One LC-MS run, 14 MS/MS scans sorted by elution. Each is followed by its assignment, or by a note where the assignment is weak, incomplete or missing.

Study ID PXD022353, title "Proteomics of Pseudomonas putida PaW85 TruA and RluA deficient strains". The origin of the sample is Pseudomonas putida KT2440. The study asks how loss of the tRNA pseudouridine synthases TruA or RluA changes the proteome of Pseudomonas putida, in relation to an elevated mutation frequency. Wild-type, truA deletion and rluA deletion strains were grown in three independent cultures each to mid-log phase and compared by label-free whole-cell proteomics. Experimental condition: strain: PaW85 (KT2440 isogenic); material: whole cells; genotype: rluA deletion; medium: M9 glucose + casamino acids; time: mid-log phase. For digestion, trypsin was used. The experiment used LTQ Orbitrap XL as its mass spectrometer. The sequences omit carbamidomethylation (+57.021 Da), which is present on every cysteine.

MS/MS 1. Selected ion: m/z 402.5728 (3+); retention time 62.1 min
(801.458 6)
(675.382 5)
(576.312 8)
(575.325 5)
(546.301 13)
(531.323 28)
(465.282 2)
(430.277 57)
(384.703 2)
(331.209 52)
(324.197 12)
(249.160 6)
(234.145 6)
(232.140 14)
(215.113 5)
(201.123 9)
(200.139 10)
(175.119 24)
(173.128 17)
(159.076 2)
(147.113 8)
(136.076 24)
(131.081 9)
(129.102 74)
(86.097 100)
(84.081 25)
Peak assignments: 175.119 (y1) | 232.140 (y2) | 331.209 (y3) | 430.277 (y4) | 531.323 (y5) | 801.458 (y8) | 465.282 (y9++) | 576.312 (b5) | 675.382 (b6) | 215.113 (y2-NH3) | 249.160 (a2) | 173.128 (internal VT-CO) | 201.123 (internal VT) | 84.081 (immonium K-NH3) | 86.097 (immonium L/I) | 136.076 (immonium Y)
ID: LYKGNVTVVGR [secure, 99%]
PTMs: none
Intensity explained: 73%
Bond coverage: 8 of 10
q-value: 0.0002
Protein's organism: Pseudomonas putida
Observed mass: 1204.697 Da

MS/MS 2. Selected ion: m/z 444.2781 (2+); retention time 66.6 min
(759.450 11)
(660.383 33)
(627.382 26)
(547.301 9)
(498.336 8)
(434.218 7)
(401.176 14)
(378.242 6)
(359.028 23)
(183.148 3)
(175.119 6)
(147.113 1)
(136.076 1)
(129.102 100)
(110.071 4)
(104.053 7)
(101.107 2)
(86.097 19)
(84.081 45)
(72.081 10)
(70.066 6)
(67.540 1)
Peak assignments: 175.119 (y1) | 434.218 (y4) | 547.301 (y5) | 660.383 (y6) | 759.450 (y7) | 101.107 (a1) | 72.081 (immonium V) | 84.081 (immonium K-NH3) | 86.097 (immonium L/I) | 104.053 (immonium M)
ID: KVLIAGMR [secure, 99%]
PTMs: none
Intensity explained: 43%
Bond coverage: 5 of 7
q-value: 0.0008
Protein's organism: Pseudomonas putida
Observed mass: 886.542 Da

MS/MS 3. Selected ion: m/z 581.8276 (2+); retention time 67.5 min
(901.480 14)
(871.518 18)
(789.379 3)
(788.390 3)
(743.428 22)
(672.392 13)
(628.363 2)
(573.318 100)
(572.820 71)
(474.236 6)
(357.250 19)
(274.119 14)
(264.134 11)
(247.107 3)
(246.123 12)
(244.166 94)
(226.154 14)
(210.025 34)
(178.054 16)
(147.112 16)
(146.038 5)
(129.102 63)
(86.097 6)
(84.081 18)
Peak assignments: 147.112 (y1) | 244.166 (y2) | 357.250 (y3) | 573.318 (y5) | 672.392 (y6) | 743.428 (y7) | 871.518 (y8) | 129.102 (y1-H2O) | 226.154 (y2-H2O) | 274.119 (b2-H2O) | 474.236 (b4-NH3) | 788.390 (b7-H2O) | 789.379 (b7-NH3) | 901.480 (b8-H2O) | 264.134 (a2) | 572.820 (precursor-H2O++) | 84.081 (immonium K-NH3) | 86.097 (immonium L/I)
ID: QYKAVTDLPK [secure, 99%]
PTMs: none
Intensity explained: 87%
Bond coverage: 7 of 9
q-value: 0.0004
Protein's organism: Pseudomonas putida
Observed mass: 1161.641 Da

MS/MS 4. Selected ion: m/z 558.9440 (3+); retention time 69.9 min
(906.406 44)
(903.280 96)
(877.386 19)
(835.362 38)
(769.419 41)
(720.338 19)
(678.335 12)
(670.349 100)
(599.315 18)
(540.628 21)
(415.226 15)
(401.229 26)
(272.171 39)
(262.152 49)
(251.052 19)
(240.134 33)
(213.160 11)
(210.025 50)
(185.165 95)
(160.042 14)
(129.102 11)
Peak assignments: 720.338 (y6) | 835.362 (y7) | 906.406 (y8) | 599.315 (b5) | 670.349 (b6) | 769.419 (b7) | 129.102 (y1-H2O)
ID: IERAEAVADDETLDK [probable, 90%]
PTMs: none
Intensity explained: 35%
Bond coverage: 5 of 14
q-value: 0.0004
Protein's organism: Pseudomonas putida
Observed mass: 1673.810 Da

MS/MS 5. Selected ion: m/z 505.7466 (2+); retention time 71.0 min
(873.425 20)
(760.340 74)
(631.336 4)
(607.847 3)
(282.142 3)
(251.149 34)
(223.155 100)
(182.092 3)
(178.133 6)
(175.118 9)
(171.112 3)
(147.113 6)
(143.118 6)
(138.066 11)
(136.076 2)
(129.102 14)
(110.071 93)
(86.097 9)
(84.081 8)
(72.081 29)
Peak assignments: 175.118 (y1) | 760.340 (y6) | 873.425 (y7) | 251.149 (b2) | 223.155 (a2) | 143.118 (internal IG-CO) | 171.112 (internal IG) | 86.097 (immonium L/I) | 110.071 (immonium H) | 136.076 (immonium Y)
ID: HIGMYAYR [probable, 90%]
PTMs: none
Intensity explained: 80%
Bond coverage: 3 of 7
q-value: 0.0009
Protein's organism: Pseudomonas putida
Observed mass: 1009.479 Da

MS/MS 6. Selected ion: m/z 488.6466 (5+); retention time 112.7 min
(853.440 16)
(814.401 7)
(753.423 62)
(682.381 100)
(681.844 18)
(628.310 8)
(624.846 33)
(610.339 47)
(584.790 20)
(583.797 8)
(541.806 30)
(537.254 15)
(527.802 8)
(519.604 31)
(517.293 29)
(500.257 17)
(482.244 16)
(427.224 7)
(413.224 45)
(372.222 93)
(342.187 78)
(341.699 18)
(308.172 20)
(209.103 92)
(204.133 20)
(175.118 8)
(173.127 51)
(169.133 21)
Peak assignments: 175.118 (y1) | 610.339 (y5) | 853.440 (y7) | 427.224 (y7++) | 584.790 (y10++) | 814.401 (y14++) | 342.187 (b3) | 413.224 (b4) | 500.257 (b5) | 628.310 (b6) | 482.244 (b5-H2O)
ID: RNAASQALEDSKSDIGWGHQIR [probable, 90%]
PTMs: none
Intensity explained: 29%
Bond coverage: 9 of 21
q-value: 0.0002
Protein's organism: Pseudomonas putida
Observed mass: 2438.197 Da

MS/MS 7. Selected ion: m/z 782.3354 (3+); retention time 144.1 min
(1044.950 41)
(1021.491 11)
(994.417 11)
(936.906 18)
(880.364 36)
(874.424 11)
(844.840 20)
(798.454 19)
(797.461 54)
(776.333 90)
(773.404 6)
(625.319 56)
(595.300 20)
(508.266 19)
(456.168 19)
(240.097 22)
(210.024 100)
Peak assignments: 508.266 (y3) | 844.840 (y13++) | 880.364 (y14++) | 936.906 (y15++) | 994.417 (y16++) | 1044.950 (y17++) | 240.097 (b2-NH3) | 456.168 (b4-NH3) | 776.333 (precursor-H2O+++)
ID: QQTDLAYRNEADSDDDWFR [probable, 90%]
PTMs: none
Intensity explained: 50%
Bond coverage: 6 of 18
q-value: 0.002
Protein's organism: Pseudomonas putida
Observed mass: 2343.984 Da

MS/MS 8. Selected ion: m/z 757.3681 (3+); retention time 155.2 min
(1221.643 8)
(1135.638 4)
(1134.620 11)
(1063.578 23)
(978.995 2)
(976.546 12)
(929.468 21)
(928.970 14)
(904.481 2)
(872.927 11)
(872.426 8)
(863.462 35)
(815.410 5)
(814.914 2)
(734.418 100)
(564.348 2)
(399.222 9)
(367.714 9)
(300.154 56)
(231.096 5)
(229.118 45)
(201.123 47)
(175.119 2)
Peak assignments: 175.119 (y1) | 734.418 (y6) | 367.714 (y6++) | 863.462 (y7) | 976.546 (y8) | 1063.578 (y9) | 1134.620 (y10) | 1221.643 (y11) | 229.118 (b2) | 300.154 (b3) | 399.222 (b4) | 201.123 (a2)
ID: DIAVSSGSACTSASLEPSYVLR [uncertain, 45%]; alternatively DLAVSSGSACTSASLEPSYVLR [uncertain, 45%]
These differ only by I and L, which have the same mass.
Observed mass: 2269.082 Da

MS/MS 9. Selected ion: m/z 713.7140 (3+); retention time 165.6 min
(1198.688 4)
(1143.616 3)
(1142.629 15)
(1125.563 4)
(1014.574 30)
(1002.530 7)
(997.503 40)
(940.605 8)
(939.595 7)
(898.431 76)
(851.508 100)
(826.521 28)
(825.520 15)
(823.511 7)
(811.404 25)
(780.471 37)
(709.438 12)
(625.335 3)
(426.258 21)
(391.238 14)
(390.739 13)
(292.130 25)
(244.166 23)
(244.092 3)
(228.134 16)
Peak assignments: 391.238 (y3) | 625.335 (y5) | 811.404 (y7) | 898.431 (y8) | 997.503 (y9) | 1125.563 (y10) | 709.438 (b7) | 780.471 (b8) | 390.739 (b8++) | 851.508 (b9) | 426.258 (b9++) | 1014.574 (b10) | 1142.629 (b11) | 823.511 (a9) | 228.134 (internal QV) | 292.130 (internal YQ)
ID: AASRLPLAAYQVSGEYAMIK [probable, 90%]
PTMs: none
Intensity explained: 82%
Bond coverage: 9 of 19
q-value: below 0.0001
Protein's organism: Pseudomonas putida
Observed mass: 2138.120 Da

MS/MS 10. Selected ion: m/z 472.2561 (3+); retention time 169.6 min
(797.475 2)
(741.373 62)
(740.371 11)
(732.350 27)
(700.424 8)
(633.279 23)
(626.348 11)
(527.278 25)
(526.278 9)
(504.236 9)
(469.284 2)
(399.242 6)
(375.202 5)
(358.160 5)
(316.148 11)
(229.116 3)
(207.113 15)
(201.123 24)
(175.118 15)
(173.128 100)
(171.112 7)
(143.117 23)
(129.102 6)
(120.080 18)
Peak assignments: 175.118 (y1) | 375.202 (y3) | 504.236 (y4) | 633.279 (y5) | 732.350 (y6) | 171.112 (b2) | 469.284 (b5) | 358.160 (y6-NH3++) | 143.117 (a2)
ID: AVALNTLVEEAER [secure, 99%]
PTMs: none
Intensity explained: 27%
Bond coverage: 7 of 12
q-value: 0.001
Protein's organism: Pseudomonas putida
Observed mass: 1413.746 Da

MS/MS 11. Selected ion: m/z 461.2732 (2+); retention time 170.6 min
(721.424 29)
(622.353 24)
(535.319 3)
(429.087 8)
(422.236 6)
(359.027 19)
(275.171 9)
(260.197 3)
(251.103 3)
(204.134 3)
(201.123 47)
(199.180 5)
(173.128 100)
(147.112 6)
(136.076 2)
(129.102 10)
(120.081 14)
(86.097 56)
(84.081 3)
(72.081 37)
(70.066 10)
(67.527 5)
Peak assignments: 147.112 (y1) | 204.134 (y2) | 275.171 (y3) | 422.236 (y4) | 535.319 (y5) | 622.353 (y6) | 721.424 (y7) | 201.123 (b2) | 129.102 (y1-H2O) | 173.128 (a2) | 72.081 (immonium V) | 84.081 (immonium K-NH3) | 86.097 (immonium L/I) | 120.081 (immonium F)
ID: SLVSLFAGK [secure, 99%]
PTMs: none
Intensity explained: 86%
Bond coverage: 7 of 8
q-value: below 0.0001
Protein's organism: Pseudomonas putida
Observed mass: 920.532 Da

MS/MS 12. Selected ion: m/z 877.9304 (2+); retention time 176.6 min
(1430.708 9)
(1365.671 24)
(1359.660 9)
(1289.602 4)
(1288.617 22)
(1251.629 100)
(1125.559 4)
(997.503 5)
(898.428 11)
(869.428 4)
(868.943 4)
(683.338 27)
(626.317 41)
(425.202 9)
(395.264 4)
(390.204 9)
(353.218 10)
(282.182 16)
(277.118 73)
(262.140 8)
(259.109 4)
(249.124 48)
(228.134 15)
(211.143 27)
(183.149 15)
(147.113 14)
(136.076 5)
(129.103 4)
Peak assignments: 147.113 (y1) | 262.140 (y2) | 425.202 (y3) | 1251.629 (y10) | 626.317 (y10++) | 1365.671 (y11) | 683.338 (y11++) | 277.118 (b2) | 390.204 (b3) | 129.103 (y1-H2O) | 259.109 (b2-H2O) | 249.124 (a2) | 869.428 (precursor-NH3++) | 228.134 (internal IN) | 136.076 (immonium Y)
ID: EFINPEIDKLMYDK [probable, 90%]
PTMs: none
Intensity explained: 73%
Bond coverage: 6 of 13
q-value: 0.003
Protein's organism: Pseudomonas putida
Observed mass: 1753.846 Da

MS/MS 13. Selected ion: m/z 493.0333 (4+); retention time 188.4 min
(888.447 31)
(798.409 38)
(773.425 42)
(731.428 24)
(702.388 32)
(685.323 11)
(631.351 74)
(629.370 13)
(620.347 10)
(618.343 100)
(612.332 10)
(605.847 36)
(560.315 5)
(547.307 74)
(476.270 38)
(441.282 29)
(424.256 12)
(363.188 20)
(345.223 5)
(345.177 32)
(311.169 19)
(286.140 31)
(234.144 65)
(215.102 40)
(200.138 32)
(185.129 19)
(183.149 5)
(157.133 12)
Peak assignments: 234.144 (y2) | 363.188 (y3) | 476.270 (y4) | 547.307 (y5) | 618.343 (y6) | 731.428 (y7) | 200.138 (b2) | 441.282 (b4) | 345.177 (y3-H2O) | 424.256 (b4-NH3) | 157.133 (internal LA-CO) | 185.129 (internal LA) | 286.140 (internal DGI)
ID: AKIQPTKWDGILAALESK [uncertain, 45%]; alternatively AKLQPTKWDGILAALESK [uncertain, 45%]
These differ only by I and L, which have the same mass.
Observed mass: 1968.104 Da

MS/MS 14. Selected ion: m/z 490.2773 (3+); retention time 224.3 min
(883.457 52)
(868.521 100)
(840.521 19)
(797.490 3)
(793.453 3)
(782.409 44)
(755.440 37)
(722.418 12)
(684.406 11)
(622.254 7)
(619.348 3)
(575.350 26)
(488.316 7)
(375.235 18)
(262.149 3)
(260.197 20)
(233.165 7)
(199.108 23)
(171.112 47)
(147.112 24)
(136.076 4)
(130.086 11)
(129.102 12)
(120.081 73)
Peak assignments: 262.149 (y2) | 375.235 (y3) | 488.316 (y4) | 575.350 (y5) | 722.418 (y6) | 793.453 (y7) | 233.165 (a2) | 120.081 (immonium F)
ID: FLGGTSLAFSLLSR [probable, 90%]
PTMs: none
Intensity explained: 26%
Bond coverage: 6 of 13
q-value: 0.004
Protein's organism: Pseudomonas putida
Observed mass: 1467.810 Da